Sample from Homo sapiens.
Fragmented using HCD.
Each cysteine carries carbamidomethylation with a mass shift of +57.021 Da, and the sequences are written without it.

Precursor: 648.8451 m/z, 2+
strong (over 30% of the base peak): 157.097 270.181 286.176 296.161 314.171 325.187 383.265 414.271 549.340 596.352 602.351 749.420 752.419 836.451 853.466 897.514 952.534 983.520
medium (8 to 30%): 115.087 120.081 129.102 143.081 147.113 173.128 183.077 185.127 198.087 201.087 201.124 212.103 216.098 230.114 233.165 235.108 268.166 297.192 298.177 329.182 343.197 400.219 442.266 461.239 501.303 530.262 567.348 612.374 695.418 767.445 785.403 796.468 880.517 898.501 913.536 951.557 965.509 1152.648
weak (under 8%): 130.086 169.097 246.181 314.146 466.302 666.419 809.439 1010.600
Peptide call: (ac)-ASLFSFTSPAVK 0.99
Chemical formula: C61H93N13O18 | Monoisotopic mass: 1295.6762 Da | Precursor error: -0.4 ppm | Explained intensity: 43% | Cleavages seen: 9 of 11 | Stretches of unproven order: A1-S2, P9-A10
Identified fragments:
- 314.171: b3
- 836.451: y8
- 296.161: b3-H2O
- 983.520: y9
- 414.271: y4
- 602.351: y6
- 286.176: a3
- 749.420: y7
- 120.081: F immonium
- 268.166: internal PAV
- 201.087: b2
- 129.102: y1-H2O
- 501.303: y5
- 461.239: b4
- 530.262: b5-H2O
- 147.113: y1
- 965.509: y9-H2O
- 183.077: b2-H2O
- 246.181: y2
- 130.086: y1-NH3